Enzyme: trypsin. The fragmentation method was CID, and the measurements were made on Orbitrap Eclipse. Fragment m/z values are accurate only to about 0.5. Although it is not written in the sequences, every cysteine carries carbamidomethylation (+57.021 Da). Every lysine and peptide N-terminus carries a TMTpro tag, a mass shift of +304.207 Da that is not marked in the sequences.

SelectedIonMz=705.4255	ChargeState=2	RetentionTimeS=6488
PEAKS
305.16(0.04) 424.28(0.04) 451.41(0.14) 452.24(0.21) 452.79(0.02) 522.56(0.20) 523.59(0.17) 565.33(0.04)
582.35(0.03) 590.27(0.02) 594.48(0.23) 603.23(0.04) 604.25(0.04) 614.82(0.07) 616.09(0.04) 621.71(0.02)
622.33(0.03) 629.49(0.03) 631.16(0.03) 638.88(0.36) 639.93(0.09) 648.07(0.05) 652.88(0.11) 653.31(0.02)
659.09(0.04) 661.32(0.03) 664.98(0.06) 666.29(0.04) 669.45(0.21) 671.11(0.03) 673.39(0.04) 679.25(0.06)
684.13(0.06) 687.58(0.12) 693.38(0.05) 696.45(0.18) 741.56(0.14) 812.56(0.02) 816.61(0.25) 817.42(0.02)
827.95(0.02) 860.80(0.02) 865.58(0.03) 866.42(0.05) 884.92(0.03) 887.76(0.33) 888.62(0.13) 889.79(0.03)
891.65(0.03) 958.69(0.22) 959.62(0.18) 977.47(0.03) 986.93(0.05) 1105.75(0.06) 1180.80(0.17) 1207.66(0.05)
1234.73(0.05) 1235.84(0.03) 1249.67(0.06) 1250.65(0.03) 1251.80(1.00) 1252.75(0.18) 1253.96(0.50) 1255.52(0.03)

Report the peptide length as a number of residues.
The peptide is 7 residues long.

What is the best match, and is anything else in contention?
1. FAAFFAK, very strong, 99%

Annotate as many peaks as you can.
y1 (451.41) | y2 (522.56) | y3 (669.45) | y4 (816.61) | y5 (887.76) | y6 (958.69) | b1 (452.24) | b3 (594.48) | b4 (741.56) | b5 (888.62) | parent-H2O++ (696.45) | y4 isotope (817.42) | b5 isotope (889.79)

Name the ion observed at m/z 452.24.
The peak at m/z 452.24 is b1: the first residue (F), charge 1+.

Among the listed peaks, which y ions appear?
y1, y2, y3, y4, y5 and y6.

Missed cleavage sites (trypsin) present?
No.